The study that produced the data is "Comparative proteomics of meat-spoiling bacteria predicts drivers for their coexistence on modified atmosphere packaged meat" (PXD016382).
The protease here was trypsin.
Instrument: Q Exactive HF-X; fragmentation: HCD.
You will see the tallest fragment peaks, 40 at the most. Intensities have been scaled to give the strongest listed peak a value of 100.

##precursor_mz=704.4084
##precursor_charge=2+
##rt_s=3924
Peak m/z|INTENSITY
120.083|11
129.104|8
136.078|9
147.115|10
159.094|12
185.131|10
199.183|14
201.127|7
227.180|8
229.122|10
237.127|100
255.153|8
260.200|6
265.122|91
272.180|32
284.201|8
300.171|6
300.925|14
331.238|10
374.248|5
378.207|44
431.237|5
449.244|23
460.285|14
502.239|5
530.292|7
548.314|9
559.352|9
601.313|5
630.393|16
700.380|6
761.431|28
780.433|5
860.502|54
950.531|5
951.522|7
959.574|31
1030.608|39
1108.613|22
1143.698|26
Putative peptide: TYLAVVMAVEALK
How sure: 99%
Alternatives: none
Modifications: none
Chemical formula: C65H110N14O18S
Error: +12.7 ppm
Precursor neutral mass: 1406.802 Da
Stretches of unproven order: T1-Y2
Identified fragments: 147.115 (y(1)), 260.200 (y(2)), 331.238 (y(3)), 460.285 (y(4)), 559.352 (y(5)), 630.393 (y(6)), 761.431 (y(7)), 860.502 (y(8)), 959.574 (y(9)), 1030.608 (y(10)), 1143.698 (y(11)), 265.122 (b(2)), 378.207 (b(3)), 449.244 (b(4)), 548.314 (b(5)), 129.104 (y(1)-18), 431.237 (b(4)-18), 237.127 (a(2)), 185.131 (int LA), 201.127 (int VE-28), 229.122 (int VE), 284.201 (int LAV), 136.078 (immonium Y)